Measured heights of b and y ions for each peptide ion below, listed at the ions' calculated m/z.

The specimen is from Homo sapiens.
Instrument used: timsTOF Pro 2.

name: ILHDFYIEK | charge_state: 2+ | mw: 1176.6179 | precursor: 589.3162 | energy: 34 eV
#Mass,rel. int.,annotation
276.155,51,y2
364.234,70,b3
389.239,75,y3
479.261,100,b4
552.303,57,y4
626.330,55,b5
699.371,51,y5
789.393,67,b6
814.398,64,y6
902.477,32,b7
951.457,45,y7
1064.541,48,y8

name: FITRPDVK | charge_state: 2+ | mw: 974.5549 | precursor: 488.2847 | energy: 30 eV
#Mass,rel. int.,annotation
246.181,34,y2
261.160,25,b2
458.261,17,y4
518.309,24,b4
614.362,12,y5
615.361,31,b5
715.410,86,y6
730.388,100,b6
828.494,44,y7
829.457,34,b7

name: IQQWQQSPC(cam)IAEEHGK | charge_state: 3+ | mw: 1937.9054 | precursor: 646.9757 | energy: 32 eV
#Mass,rel. int.,annotation
370.208,45,b3
520.745,30,y9++
556.288,51,b4
564.261,100,y10++
599.278,25,y5
670.315,45,y6
692.320,55,y12++
783.400,29,y7
812.405,16,b6
849.389,66,y14++
943.430,19,y8
1040.483,61,y9
1127.515,23,y10
1255.574,30,y11